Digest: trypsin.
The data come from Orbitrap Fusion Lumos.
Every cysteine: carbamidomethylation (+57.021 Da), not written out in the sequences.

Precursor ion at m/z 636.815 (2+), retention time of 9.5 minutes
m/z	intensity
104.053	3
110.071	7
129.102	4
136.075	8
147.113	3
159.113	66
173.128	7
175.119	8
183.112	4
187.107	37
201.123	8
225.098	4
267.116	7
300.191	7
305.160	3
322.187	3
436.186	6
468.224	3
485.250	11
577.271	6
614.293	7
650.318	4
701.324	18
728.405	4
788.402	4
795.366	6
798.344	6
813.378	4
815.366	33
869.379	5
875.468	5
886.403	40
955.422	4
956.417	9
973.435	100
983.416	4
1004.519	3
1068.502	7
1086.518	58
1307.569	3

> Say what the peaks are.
{"Imm-Y": 136.075, "a2": 159.113, "int. LS-CO": 173.128, "y1": 175.119, "int. LS-H2O": 183.112, "b2": 187.107, "int. LS": 201.123, "b3": 300.191, "y2-NH3": 305.160, "y2": 322.187, "y3-NH3": 468.224, "y3": 485.250, "y4": 614.293, "y5": 701.324, "y6-NH3": 798.344, "y6": 815.366, "y7-NH3": 869.379, "y7": 886.403, "y8-H2O": 955.422, "y8-NH3": 956.417, "y8": 973.435, "y9-H2O": 1068.502, "y9": 1086.518}

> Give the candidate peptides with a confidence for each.
SVLSANSEYFR
Confidence: 0.99

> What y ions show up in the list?
y1, y2, y3, y4, y5, y6, y7, y8 and y9.

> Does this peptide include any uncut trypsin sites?
Count: 0.

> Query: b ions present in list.
b2 and b3.

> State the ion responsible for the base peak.
m/z 973.435, ion y8, the last 8 residues (SANSEYFR), charge 1+.